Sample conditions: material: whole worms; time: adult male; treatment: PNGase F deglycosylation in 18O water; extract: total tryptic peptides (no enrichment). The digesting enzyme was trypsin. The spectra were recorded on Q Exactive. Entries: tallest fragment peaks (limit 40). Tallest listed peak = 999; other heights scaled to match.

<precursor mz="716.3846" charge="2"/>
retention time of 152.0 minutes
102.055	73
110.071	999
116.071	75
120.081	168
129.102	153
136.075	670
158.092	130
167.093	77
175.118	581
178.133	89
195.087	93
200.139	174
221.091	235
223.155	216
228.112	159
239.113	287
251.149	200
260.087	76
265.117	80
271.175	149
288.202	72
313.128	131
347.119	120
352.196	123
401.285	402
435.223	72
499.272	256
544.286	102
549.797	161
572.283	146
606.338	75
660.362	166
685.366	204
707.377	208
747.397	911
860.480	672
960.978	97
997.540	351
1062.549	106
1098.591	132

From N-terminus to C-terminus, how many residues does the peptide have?
Residues: 13.

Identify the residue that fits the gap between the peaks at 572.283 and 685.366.
Delta = 113.083; match: leucine or isoleucine (L/I) (residue mass 113.084).

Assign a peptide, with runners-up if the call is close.
YGLTHLSSGDLLR - confident

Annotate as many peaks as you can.
y1 = 175.12; y2 = 288.20; y3 = 401.29; y6 = 660.36; y7 = 747.40; y8 = 860.48; y9 = 997.54; y9^2 = 499.27; y10 = 1098.59; y10^2 = 549.80; y11^2 = 606.34; b2 = 221.09; b4 = 435.22; b5 = 572.28; b6 = 685.37; y1-NH3 = 158.09; y2-NH3 = 271.18; a5 = 544.29; precursor-H2O^2 = 707.38; internal HL-CO = 223.16; internal TH = 239.11; internal HL = 251.15; internal SGD = 260.09; internal SSGD = 347.12; internal LTH = 352.20; immonium H = 110.07; immonium Y = 136.08

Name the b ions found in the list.
b2, b4, b5 and b6.

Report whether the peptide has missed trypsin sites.
None present.

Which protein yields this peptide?
Adenylate kinase isoenzyme 1 (Bm14014, A0A0H5S4P3), residues 43 to 55.